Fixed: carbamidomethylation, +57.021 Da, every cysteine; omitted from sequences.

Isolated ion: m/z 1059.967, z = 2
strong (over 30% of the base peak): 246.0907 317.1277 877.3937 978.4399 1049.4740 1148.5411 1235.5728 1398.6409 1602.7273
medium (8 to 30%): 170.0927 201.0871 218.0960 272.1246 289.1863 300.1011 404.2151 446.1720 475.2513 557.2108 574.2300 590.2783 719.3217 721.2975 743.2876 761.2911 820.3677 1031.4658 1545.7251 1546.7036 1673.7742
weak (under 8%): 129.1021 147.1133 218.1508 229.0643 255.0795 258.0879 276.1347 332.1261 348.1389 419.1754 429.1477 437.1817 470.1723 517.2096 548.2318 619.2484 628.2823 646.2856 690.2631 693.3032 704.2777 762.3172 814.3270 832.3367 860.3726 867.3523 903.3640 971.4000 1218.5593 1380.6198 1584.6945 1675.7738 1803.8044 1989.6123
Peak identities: 147.1133 (y(1)); 218.1508 (y(2)); 289.1863 (y(3)); 404.2151 (y(4)); 475.2513 (y(5)); 590.2783 (y(6)); 719.3217 (y(7)); 820.3677 (y(8)); 877.3937 (y(9)); 978.4399 (y(10)); 1049.4740 (y(11)); 1148.5411 (y(12)); 1235.5728 (y(13)); 1398.6409 (y(14)); 1545.7251 (y(15)); 1602.7273 (y(16)); 1673.7742 (y(17)); 246.0907 (b(2)); 317.1277 (b(3)); 446.1720 (b(4)); 517.2096 (b(5)); 574.2300 (b(6)); 721.2975 (b(7)); 971.4000 (b(9)); 129.1021 (y(1)-H2O); 860.3726 (y(9)-NH3); 1031.4658 (y(11)-H2O); 1218.5593 (y(13)-NH3); 1380.6198 (y(14)-H2O); 229.0643 (b(2)-NH3); 300.1011 (b(3)-NH3); 429.1477 (b(4)-NH3); 557.2108 (b(6)-NH3); 704.2777 (b(7)-NH3); 218.0960 (a(2)); 693.3032 (a(7)); 201.0871 (int(AE)); 272.1246 (int(AEA)); 276.1347 (int(AGF)); 332.1261 (int(MAE))
ID: NMAEAGFYSVATGTEDADAAK
Posterior probability: 99%
PTMs: none | Bond coverage: 19 of 20 | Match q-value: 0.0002 | Residues whose order the peaks leave open: N1-M2

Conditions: Organisms in this study: Spodoptera frugiperda and Trichoplusia ni. Conditions of this sample: strain: High Five; material: cells; extract: tryptic peptides, high pH reversed-phase prefractionated; method: MaxQuant Andromeda peak list, HCD FTMS. The digest was prepared with trypsin. Charge deconvolution was applied to those fragments whose charge was readable.